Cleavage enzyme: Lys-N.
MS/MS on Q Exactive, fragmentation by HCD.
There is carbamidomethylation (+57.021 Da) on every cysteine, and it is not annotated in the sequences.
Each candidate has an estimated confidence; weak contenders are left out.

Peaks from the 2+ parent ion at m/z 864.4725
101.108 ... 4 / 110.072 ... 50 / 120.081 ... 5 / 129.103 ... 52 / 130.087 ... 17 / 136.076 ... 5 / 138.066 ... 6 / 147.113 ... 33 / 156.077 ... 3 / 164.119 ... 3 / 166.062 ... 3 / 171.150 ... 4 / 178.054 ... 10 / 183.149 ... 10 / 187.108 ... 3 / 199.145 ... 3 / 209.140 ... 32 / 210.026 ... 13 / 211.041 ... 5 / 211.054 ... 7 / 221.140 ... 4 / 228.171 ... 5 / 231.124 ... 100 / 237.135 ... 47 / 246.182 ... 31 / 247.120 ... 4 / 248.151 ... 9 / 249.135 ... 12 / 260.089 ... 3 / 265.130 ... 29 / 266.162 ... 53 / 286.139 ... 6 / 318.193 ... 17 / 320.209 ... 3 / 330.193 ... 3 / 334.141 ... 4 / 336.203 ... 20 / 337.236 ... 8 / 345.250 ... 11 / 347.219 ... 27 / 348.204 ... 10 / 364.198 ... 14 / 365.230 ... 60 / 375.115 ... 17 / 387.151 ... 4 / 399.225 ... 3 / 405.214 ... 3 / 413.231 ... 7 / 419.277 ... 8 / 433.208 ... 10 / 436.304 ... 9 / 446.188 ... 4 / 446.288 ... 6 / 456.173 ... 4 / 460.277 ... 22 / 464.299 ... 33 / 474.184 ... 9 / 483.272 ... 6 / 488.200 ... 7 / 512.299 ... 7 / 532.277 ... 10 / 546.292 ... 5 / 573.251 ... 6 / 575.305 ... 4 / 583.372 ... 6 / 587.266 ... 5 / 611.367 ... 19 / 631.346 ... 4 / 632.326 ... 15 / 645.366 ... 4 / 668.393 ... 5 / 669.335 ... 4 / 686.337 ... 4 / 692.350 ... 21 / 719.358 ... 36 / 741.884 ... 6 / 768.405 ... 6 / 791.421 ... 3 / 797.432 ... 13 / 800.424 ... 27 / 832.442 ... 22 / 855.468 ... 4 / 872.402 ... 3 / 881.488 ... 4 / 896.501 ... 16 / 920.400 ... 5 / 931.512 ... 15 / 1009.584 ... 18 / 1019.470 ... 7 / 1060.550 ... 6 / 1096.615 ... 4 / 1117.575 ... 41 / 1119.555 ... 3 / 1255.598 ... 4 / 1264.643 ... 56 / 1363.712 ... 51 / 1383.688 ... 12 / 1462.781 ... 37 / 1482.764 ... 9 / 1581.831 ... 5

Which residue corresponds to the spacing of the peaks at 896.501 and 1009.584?
Peak-to-peak difference 113.083; matches leucine or isoleucine (L/I), residue mass 113.084.

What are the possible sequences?
KHVVFGEVISGDDVVK (almost certain, 99%)

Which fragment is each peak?
147.113 (y1); 246.182 (y2); 345.250 (y3); 460.277 (y4); 575.305 (y5); 632.326 (y6); 719.358 (y7); 832.442 (y8); 931.512 (y9); 1060.550 (y10); 1117.575 (y11); 1264.643 (y12); 1363.712 (y13); 1462.781 (y14); 800.424 (y15 2+); 266.162 (b2); 365.230 (b3); 464.299 (b4); 611.367 (b5); 668.393 (b6); 797.432 (b7); 896.501 (b8); 1009.584 (b9); 1096.615 (b10); 1383.688 (b13); 692.350 (b13 2+); 1482.764 (b14); 741.884 (b14 2+); 1581.831 (b15); 791.421 (b15 2+); 129.103 (y1-H2O); 130.087 (y1-NH3); 228.171 (y2-H2O); 248.151 (b2-H2O); 249.135 (b2-NH3); 347.219 (b3-H2O); 348.204 (b3-NH3); 446.288 (b4-H2O); 101.108 (a1); 337.236 (a3); 436.304 (a4); 583.372 (a5); 855.468 (p-H2O 2+); 171.150 (internal VV-CO); 199.145 (internal VV); 209.140 (internal HV-CO); 237.135 (internal HV); 260.089 (internal SGD); 286.139 (internal GEV); 334.141 (internal FGE); 336.203 (internal HVV); 375.115 (internal SGDD); 387.151 (internal GDDV); 399.225 (internal GEVI); 433.208 (internal VFGE); 483.272 (internal HVVF); 110.072 (imm(H)); 120.081 (imm(F))